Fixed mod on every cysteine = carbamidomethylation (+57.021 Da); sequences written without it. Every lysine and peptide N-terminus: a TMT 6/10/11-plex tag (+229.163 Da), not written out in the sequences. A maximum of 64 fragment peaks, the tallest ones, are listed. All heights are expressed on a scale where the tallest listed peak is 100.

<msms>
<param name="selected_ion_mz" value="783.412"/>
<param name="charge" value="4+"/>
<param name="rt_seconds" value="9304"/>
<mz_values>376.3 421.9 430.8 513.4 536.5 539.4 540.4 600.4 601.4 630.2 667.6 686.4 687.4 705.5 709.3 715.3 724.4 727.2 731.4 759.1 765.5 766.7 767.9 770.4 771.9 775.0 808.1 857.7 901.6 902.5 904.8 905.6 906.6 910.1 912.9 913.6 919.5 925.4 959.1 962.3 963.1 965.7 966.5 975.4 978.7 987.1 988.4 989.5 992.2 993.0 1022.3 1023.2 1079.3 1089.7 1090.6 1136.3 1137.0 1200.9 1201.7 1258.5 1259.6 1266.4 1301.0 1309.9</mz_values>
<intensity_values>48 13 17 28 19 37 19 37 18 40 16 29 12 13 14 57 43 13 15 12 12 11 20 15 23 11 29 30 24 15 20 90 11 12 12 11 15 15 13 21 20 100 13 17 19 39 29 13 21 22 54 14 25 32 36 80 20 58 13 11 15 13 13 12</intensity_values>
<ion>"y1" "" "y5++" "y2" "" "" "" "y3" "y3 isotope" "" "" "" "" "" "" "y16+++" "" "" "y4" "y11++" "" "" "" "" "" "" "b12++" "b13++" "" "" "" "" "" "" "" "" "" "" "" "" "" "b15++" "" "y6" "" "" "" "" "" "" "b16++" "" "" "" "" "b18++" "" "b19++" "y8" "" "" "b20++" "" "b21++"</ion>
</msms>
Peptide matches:
1) ESLQSVDVLREEVSEILDEMSHK 99%
Modified residues: only the fixed ones
Explained intensity: 40%
Source protein: Dihydroxyacetone phosphate acyltransferase (GNPAT, O15228)
Position in protein: 91-113
Protein's organism: Homo sapiens
Neutral mass: 3129.619 Da

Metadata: Sample from Homo sapiens. Proteins were cut into peptides with trypsin. Spectra were acquired by CID fragmentation; the instrument was Orbitrap Fusion Lumos. Fragment masses are of low resolution, good to about 0.5 m/z.